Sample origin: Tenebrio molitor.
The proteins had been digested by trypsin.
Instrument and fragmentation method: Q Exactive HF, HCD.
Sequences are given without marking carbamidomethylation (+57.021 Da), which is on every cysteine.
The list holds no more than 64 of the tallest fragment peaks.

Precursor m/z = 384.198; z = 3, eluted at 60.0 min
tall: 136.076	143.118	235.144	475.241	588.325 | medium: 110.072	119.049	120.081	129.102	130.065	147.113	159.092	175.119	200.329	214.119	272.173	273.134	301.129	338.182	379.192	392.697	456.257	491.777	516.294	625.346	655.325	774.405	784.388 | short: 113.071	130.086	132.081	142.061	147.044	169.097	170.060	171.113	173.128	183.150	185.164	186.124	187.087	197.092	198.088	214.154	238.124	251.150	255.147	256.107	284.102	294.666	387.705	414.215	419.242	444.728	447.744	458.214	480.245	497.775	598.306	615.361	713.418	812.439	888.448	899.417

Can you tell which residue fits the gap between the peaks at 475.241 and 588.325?
They sit 113.084 apart, and that matches leucine or isoleucine (L/I) (residue mass 113.084).

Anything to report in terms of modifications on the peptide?
The answer is no.

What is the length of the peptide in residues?
Its length is 8 residues.

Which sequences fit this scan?
#1 YVNWIHYR: high, 99%

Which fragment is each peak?
136.076	Y immonium
475.241	y3
588.325	y4
235.144	a2
159.092	W immonium
175.119	y1
273.134	int NW-CO
774.405	y5
338.182	y2
301.129	int NW
214.119	int VN
110.072	H immonium
379.192	y5-NH3²⁺
888.448	y6
238.124	y3²⁺
444.728	y6²⁺
186.124	int VN-CO
458.214	y3-NH3
387.705	y5²⁺
251.150	int IH
414.215	int NWI
294.666	y4²⁺

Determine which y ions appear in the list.
y1, y2, y3, y4, y5 and y6.

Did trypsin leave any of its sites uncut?
Count: 0.

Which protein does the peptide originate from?
Vitellogenin domain-containing protein (GEV33_012923, A0A8J6H863), residues 2254 to 2261 (shared; other genes: 1).